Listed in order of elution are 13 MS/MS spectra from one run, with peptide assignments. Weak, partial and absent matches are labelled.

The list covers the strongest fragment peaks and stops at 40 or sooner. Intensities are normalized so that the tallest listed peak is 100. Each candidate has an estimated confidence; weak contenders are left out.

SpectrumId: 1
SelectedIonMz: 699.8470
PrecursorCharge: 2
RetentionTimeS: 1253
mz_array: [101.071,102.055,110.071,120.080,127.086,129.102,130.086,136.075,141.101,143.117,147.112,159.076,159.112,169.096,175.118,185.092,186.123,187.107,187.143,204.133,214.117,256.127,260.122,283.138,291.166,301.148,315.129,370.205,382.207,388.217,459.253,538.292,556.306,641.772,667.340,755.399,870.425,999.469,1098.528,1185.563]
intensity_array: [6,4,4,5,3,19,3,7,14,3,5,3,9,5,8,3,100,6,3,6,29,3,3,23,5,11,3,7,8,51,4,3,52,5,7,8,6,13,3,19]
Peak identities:
101.071	imm Q
102.055	imm E
129.102	y1-H2O
130.086	y1-NH3
141.101	internal PA-CO
147.112	y1
169.096	internal PA
185.092	internal PS
186.123	a2
187.107	y2-NH3
204.133	y2
214.117	b2
256.127	internal APS
283.138	b3-H2O
291.166	y3
301.148	b3
315.129	internal DAQ
370.205	y4-H2O
382.207	b4-H2O
388.217	y4
459.253	y5
538.292	y6-H2O
556.306	y6
667.340	y7-NH3
755.399	y8
870.425	y9
999.469	y10
1098.528	y11
1185.563	y12
Call: [Carbamidomethyl]-GVSVEDAQPAPSGK
Certainty: 70%

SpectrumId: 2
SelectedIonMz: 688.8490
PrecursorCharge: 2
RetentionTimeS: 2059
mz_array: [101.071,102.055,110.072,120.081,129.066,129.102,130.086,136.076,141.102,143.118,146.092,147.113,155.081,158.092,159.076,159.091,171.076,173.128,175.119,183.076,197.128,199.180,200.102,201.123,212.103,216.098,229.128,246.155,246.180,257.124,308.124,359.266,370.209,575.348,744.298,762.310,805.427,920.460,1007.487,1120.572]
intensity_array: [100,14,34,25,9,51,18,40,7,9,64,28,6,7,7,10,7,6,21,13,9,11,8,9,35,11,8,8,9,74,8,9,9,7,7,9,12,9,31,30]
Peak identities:
101.071	a1
102.055	imm E
129.066	b1
129.102	y1-H2O
130.086	y1-NH3
147.113	y1
173.128	internal LS-CO
201.123	internal LS
229.128	a2
246.180	y2
257.124	b2
359.266	y3
370.209	b3
805.427	y7
920.460	y8
1007.487	y9
1120.572	y10
Call: [Carbamidomethyl]-AQLSDTETDLVK
Certainty: 85%
Chemical formula: C57H97N15O24
Precursor mass error: +0.3 ppm
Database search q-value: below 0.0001
Protein match: Acetyl-coa carboxylase (ACC1, B7G7S4)
Protein's organism: Phaeodactylum tricornutum

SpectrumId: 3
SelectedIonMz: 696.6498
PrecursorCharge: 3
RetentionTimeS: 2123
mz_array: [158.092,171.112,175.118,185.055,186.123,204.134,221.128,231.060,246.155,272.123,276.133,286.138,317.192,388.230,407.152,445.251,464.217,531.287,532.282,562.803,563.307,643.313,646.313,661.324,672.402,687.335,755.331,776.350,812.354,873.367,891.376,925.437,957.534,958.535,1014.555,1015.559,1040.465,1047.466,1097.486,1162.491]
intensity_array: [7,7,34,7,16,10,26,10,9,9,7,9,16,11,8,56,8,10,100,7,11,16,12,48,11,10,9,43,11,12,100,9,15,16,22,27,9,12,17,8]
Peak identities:
158.092	y1-NH3
171.112	internal GL
175.118	y1
186.123	b2
231.060	internal DD
246.155	y2
272.123	internal DGV
286.138	internal GLD
317.192	y3
388.230	y4
407.152	internal YDQ
445.251	y5
464.217	b4
532.282	y6
643.313	y7-H2O
661.324	y7
755.331	b6
776.350	y8
812.354	b7
873.367	y9-H2O
891.376	y9
925.437	b8
1040.465	b9
1047.466	y11
1097.486	b10
1162.491	y12
Call: GKYDQYGLDGVDDESGAAAR picked at isotope +1
Certainty: 99%
Chemical formula: C87H131N25O35
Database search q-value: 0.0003
Protein match: J domain-containing protein (PHATRDRAFT_38015, B7G4P7)
Protein's organism: Phaeodactylum tricornutum

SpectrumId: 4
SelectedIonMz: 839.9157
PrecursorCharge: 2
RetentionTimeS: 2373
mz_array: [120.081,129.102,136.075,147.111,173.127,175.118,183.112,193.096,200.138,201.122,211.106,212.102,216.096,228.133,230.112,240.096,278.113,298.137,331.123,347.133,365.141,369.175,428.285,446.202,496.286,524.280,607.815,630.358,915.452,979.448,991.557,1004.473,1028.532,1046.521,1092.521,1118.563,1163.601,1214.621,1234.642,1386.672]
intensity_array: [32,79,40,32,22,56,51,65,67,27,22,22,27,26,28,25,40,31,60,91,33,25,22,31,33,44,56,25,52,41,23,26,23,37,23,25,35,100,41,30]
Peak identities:
175.118	y1
200.138	a2
211.106	b2-NH3
228.133	b2
630.358	y5
915.452	y8-CH4SO
979.448	y8
1028.532	y9-CH4SO
1092.521	y9
1386.672	y12-CH4SO
Call: QVEQTLSM[Oxidation]DENVLR picked at isotope +1
Certainty: 70%

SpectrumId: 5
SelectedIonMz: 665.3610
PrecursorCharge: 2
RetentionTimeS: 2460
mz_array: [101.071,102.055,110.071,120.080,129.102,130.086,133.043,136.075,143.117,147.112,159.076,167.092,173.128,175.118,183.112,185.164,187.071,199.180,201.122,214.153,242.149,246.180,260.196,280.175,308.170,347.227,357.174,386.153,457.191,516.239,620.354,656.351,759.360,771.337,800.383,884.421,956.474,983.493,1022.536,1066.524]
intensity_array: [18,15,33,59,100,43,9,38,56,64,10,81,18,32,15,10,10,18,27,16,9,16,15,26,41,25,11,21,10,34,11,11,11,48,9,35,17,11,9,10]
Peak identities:
110.071	imm H
120.080	imm F
129.102	y1-H2O
130.086	y1-NH3
147.112	y1
167.092	a1
173.128	internal VT-CO
183.112	internal VT-H2O
201.122	internal VT
246.180	y2
280.175	a2
308.170	b2
347.227	y3
656.351	parent-H2O^2
771.337	b6
884.421	b7
983.493	b8
1022.536	y9
1066.524	b9-H2O
Call: H[Carbamidomethyl]LNSFDIVTVK
Certainty: 40%
Other candidates: [Carbamidomethyl]-HLNSFDIVTVK, probability 30%

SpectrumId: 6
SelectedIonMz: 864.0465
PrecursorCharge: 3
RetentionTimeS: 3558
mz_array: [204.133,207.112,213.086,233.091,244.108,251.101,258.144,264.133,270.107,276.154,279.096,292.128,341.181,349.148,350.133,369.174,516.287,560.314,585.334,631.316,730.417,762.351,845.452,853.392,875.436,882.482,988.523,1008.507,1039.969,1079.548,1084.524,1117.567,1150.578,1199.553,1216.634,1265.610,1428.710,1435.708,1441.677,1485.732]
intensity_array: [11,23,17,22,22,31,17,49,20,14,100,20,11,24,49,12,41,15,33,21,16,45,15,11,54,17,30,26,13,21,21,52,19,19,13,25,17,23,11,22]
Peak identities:
251.101	a2
258.144	y2-H2O
276.154	y2
279.096	b2
292.128	internal AYG
350.133	b3
853.392	y14^2
1084.524	y9
1199.553	y10
1441.677	y12
Call: YDAYGWETYEIDGH[Carbamidomethyl]DLETVEK
Certainty: 20%
Other candidates: YDAYGWETYEIDGHD[Carbamidomethyl]LETVEK, probability 10%; YDAYGWETYEIDGHDLE[Carbamidomethyl]TVEK, probability 10%

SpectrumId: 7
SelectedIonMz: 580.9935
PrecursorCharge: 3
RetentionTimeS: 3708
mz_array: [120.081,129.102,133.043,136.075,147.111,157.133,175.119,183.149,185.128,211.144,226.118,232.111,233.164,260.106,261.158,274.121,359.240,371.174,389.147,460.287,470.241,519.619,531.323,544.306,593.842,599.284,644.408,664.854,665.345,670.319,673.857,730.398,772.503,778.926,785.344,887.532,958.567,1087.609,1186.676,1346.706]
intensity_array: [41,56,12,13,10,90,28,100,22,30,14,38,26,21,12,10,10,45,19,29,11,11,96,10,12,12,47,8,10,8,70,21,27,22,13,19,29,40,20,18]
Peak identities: none
Call: not identified

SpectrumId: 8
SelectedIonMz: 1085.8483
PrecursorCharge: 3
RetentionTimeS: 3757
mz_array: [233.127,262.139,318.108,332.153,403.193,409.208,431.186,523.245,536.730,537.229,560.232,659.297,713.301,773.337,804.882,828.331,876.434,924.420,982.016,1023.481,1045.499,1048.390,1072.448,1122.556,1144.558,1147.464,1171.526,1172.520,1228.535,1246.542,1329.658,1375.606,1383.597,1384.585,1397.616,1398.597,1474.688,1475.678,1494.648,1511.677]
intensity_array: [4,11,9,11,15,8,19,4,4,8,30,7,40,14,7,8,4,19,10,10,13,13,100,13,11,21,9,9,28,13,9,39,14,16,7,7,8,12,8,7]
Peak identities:
523.245	b9^2
536.730	y9^2
537.229	y9^2 13C
713.301	y6
828.331	y7
1045.499	b9
1072.448	y9
1144.558	b10
1171.526	y10
1172.520	y10 13C
1228.535	y11
1329.658	b12
1375.606	y12
1474.688	y13
Call: APYVEDVRDVGKYDATVFGVPFDGGC[Carbamidomethyl]TYR picked at isotope +2
Certainty: 90%
Chemical formula: C146H213N37O46S
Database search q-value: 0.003
Protein match: Agmatinase (PHATRDRAFT_40880, B7GCN5)
Protein's organism: Phaeodactylum tricornutum

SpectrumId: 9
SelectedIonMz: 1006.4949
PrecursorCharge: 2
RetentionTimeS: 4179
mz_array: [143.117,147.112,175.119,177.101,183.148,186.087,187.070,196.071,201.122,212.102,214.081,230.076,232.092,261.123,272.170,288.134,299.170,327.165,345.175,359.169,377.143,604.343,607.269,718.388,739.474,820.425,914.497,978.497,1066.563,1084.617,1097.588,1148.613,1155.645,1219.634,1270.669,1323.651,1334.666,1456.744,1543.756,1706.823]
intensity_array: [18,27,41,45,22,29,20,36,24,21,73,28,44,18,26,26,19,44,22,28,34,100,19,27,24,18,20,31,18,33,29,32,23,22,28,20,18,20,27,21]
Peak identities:
147.112	y1
214.081	b2-H2O
232.092	b2
327.165	b3-H2O
345.175	b3
359.169	internal PNF
604.343	y5
607.269	b5
718.388	y6
978.497	y8
1084.617	y10-CH4SO
1148.613	y10
1155.645	y11-CH4SO
1219.634	y11
1270.669	y12-CH4SO
1334.666	y12
1456.744	y14-CH4SO
Call: [Carbamidomethyl]-SSIFDADAGIM[Oxidation]LNPNFVK
Certainty: 75%

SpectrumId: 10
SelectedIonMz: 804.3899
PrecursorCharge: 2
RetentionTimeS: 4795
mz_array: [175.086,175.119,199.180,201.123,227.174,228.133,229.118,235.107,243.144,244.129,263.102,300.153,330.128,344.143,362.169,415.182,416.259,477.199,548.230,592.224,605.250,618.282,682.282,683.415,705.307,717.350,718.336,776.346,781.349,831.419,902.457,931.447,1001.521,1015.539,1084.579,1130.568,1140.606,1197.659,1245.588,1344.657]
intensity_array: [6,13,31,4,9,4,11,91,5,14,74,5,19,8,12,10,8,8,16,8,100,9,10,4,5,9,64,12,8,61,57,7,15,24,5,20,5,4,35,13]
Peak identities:
199.180	internal LL-CO
201.123	internal DL-CO
227.174	internal LL
229.118	internal DL
235.107	a2
263.102	b2
300.153	internal DLA
330.128	internal VDD
344.143	internal DDL
362.169	b3
415.182	internal DDLA
477.199	b4
548.230	y4
592.224	b5
605.250	y5
705.307	b6
718.336	y6
776.346	b7
831.419	y7
902.457	y8
1015.539	y9
1130.568	y10
1245.588	y11
1344.657	y12
Call: DFVDDLALLGRDEE picked at isotope +1
Certainty: 90%
Chemical formula: C69H107N17O27
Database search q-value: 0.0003
Protein match: Uncharacterized protein (UNC18, B7FYE7)
Protein's organism: Phaeodactylum tricornutum

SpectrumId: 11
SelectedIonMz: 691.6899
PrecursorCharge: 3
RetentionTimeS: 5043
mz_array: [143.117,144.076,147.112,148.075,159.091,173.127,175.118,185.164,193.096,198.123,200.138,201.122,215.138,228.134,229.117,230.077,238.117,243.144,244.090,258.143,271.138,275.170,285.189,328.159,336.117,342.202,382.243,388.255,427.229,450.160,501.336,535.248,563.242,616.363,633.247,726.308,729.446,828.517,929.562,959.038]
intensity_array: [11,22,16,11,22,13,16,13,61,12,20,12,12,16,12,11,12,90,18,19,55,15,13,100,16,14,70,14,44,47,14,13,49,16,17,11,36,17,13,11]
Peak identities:
147.112	y1
193.096	a1
258.143	y2-NH3
275.170	y2
336.117	b2
342.202	internal LDL
388.255	y3
450.160	b3
501.336	y4
535.248	a4
563.242	b4
616.363	y5
726.308	b5
729.446	y6
828.517	y7
929.562	y8
Call: [Carbamidomethyl]-YDNLYGPTYTVLDLLQK
Certainty: 70%
Other candidates: YD[Carbamidomethyl]NLYGPTYTVLDLLQK, probability 5%

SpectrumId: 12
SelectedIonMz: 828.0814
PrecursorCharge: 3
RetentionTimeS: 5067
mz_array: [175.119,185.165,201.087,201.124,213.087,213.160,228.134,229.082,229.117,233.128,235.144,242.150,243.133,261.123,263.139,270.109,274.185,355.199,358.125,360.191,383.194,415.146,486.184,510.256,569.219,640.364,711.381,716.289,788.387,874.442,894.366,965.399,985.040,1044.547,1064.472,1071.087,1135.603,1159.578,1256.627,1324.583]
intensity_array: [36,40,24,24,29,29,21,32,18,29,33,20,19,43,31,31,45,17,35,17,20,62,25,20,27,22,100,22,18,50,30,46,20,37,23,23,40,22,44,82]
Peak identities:
175.119	y1
235.144	a2
263.139	b2
270.109	internal PDG
383.194	internal PDGL
711.381	y5
874.442	y6
1044.547	y8
1159.578	y9
1256.627	y10
Call: VYEILDEISYPDGLYPYYLR picked at isotope +1
Certainty: 90%
Chemical formula: C119H169N23O35
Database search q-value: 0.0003
Protein match: alpha-1,2-Mannosidase (PTTT1_LOCUS30248, A0A8J9SZ04)
Protein's organism: Phaeodactylum tricornutum

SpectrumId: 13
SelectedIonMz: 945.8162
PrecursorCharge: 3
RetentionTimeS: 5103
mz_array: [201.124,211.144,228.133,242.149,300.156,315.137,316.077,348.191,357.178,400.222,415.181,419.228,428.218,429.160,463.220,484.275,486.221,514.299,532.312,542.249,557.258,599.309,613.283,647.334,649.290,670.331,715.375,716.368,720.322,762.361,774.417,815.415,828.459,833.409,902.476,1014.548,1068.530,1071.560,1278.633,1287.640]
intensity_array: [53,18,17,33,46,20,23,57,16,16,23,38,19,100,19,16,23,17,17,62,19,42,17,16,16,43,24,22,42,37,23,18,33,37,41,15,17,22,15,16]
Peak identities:
400.222	b5
514.299	y4
715.375	y6
828.459	y7
1014.548	y8
1071.560	y9
Call: ASAGLIITEATAVSEEGYGWLNSPELR picked at isotope +1
Certainty: 60%

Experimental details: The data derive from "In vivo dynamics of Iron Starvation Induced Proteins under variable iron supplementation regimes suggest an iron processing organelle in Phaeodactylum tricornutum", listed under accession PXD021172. Species sampled: Phaeodactylum tricornutum. Sample conditions: material: cells. Protease: trypsin. Mass spectrometer: Q Exactive Plus.